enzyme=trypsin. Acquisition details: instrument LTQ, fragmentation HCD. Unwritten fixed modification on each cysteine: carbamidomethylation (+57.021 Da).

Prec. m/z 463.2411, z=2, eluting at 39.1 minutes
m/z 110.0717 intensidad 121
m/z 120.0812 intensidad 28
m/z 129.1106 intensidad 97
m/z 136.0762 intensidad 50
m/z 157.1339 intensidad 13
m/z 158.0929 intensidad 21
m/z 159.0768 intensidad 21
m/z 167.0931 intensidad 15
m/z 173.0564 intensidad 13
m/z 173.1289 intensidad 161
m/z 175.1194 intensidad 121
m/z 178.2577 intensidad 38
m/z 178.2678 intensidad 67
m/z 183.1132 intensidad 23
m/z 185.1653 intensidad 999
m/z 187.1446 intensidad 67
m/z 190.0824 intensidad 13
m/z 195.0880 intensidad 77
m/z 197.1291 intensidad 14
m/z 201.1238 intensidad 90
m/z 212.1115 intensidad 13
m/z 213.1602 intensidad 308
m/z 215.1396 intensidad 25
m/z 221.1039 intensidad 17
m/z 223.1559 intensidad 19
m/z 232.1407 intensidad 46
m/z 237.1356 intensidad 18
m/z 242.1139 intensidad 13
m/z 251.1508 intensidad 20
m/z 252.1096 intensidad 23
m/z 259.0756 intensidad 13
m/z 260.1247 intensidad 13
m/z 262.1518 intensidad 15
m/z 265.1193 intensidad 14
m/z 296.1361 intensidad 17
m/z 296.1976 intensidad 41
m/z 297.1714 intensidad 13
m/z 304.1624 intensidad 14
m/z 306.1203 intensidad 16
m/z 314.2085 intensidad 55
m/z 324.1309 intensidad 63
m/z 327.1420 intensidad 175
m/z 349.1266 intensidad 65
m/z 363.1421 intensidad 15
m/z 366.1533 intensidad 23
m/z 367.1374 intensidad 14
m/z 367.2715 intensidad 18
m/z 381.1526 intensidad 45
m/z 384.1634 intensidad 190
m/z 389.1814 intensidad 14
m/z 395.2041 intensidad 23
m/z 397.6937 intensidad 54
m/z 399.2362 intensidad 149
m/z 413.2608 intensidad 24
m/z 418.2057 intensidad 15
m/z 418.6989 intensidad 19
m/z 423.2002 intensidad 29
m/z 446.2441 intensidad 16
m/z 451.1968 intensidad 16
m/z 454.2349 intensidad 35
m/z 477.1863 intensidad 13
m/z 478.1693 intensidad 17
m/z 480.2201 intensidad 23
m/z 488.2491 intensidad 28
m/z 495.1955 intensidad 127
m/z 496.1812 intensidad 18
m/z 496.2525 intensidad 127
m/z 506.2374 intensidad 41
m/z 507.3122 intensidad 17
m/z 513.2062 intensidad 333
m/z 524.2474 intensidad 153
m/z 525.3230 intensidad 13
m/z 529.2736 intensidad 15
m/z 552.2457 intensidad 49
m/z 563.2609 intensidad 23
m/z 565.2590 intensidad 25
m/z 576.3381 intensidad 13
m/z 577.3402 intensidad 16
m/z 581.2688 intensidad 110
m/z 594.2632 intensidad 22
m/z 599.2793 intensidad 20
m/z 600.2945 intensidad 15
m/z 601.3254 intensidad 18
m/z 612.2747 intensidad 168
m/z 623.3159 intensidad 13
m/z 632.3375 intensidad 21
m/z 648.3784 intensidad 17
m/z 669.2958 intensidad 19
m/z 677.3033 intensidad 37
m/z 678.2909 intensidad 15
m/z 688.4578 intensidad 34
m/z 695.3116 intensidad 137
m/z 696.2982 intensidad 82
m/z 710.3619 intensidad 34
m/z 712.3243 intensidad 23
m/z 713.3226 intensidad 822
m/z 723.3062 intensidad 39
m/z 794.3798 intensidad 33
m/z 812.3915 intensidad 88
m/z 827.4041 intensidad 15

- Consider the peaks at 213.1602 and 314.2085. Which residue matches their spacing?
  Observed 101.0483, residue mass 101.0477, matched to threonine (T).

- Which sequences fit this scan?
  LVTVEGHGN
Match confidence: 99%

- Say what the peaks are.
  immonium H: 110.0717
internal GH-CO: 167.0931
y2-NH3: 173.0564
internal VT-CO: 173.1289
internal VT-H2O: 183.1132
a2: 185.1653
y2: 190.0824
internal GH: 195.0880
internal VT: 201.1238
b2: 213.1602
internal GHG: 252.1096
b3-H2O: 296.1976
internal EGH-H2O: 306.1203
b3: 314.2085
internal EGH: 324.1309
y3: 327.1420
y4-H2O: 366.1533
y4-NH3: 367.1374
internal EGHG: 381.1526
y4: 384.1634
y8-H2O++: 397.6937
internal VEGH: 423.2002
precursor-H2O++: 454.2349
y5-H2O: 495.1955
y5-NH3: 496.1812
y5: 513.2062
y6-H2O: 594.2632
y6: 612.2747
y7-H2O: 695.3116
y7-NH3: 696.2982
y7: 713.3226
y8-H2O: 794.3798
y8: 812.3915

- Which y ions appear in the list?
  y2, y3, y4, y5, y6, y7 and y8.

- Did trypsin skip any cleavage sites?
  There are none.